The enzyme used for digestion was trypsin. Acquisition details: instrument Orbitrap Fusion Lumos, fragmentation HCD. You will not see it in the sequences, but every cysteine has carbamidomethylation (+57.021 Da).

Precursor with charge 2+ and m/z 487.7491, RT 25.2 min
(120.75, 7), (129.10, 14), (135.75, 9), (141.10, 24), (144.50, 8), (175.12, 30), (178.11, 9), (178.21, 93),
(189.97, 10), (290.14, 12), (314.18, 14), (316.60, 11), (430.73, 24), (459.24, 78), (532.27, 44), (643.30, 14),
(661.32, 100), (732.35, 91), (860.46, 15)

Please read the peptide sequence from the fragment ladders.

From precursor m/z 487.7491 and charge 2+, the neutral mass comes to 973.484 Da.

The y series is read from the C-terminus and starts from water plus a proton (19.018):
y1 175.12: +156.10 = R
y2 290.14: +115.02 = D
y4 532.27: +242.13 = a gap that may be E + L/I, or K + N (this step gives no order)
y5 661.32: +129.05 = E
y6 732.35: +71.03 = A
MH+ exceeds the last y ion by 242.14, corresponding to a gap that may be E + L/I, or K + N (this step gives no order)

Reading, N- to C-terminus: (242.14 Da)AE(242.13 Da)DR (unresolved stretches are given as masses).

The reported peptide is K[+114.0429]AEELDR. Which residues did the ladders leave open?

- K[+114.0429]: calculated 242.138, observed 242.14
- EL: calculated 242.127, observed 242.13
Its calculated mass is 973.483 Da, and the precursor gives 973.484.

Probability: 99%
Marked peaks: 175.12 is y1 | 290.14 is y2 | 314.18 is b2 | 532.27 is y4 | 643.30 is y5-H2O | 661.32 is y5 | 732.35 is y6